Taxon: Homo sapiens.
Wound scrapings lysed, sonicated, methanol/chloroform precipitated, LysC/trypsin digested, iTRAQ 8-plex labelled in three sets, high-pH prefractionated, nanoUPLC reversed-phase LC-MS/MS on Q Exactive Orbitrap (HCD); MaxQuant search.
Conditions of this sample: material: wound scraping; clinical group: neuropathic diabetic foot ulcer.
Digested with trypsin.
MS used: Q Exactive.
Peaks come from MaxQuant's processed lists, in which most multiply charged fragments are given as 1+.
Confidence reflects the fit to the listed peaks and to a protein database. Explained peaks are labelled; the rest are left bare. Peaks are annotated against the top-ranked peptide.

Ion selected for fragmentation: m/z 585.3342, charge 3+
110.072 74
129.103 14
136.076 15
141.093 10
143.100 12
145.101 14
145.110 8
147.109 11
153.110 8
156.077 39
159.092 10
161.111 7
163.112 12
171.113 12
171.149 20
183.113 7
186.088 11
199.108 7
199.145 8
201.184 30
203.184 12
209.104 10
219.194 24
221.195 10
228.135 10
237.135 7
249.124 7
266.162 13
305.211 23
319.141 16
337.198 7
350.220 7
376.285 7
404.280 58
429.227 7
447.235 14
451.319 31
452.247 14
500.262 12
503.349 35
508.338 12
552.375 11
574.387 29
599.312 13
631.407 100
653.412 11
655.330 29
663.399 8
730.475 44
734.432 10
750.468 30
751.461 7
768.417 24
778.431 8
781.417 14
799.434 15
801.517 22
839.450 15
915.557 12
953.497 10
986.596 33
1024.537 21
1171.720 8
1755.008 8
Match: unknown
Neutral mass: 1752.981 Da